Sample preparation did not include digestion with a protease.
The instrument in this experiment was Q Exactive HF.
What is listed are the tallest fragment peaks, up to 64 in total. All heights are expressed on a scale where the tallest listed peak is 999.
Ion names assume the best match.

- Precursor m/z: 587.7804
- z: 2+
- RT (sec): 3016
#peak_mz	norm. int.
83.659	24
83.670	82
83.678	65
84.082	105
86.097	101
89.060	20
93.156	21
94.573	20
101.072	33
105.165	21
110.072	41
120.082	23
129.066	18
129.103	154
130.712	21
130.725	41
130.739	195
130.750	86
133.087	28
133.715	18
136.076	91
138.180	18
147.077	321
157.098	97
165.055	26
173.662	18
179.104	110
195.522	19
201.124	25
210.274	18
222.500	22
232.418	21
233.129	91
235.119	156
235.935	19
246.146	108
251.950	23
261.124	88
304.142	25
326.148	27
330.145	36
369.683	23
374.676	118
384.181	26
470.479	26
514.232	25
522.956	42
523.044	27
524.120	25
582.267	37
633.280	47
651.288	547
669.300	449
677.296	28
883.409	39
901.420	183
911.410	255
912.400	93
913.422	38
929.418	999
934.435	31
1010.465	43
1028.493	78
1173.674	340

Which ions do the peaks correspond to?
  147.077 y2 +GA
  246.146 y3 +V
  235.119 b2 +HP
  582.267 b5 +SPY
  669.300 b6 +S
  929.418 b8 +PY
  1028.493 b9 +V
  129.066 y2-H2O
  304.142 b3-H2O
  651.288 b6-H2O
  326.148 b6-H2O++
  374.676 b7-H2O++
  911.410 b8-H2O
  901.420 a8
  129.103 VG-CO internal
  157.098 VG internal
  233.129 PY-CO internal
  261.124 PY internal
  110.072 Imm-H
  136.076 Imm-Y

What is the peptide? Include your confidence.
- HPSPYSPYVGA (confidence 0.99)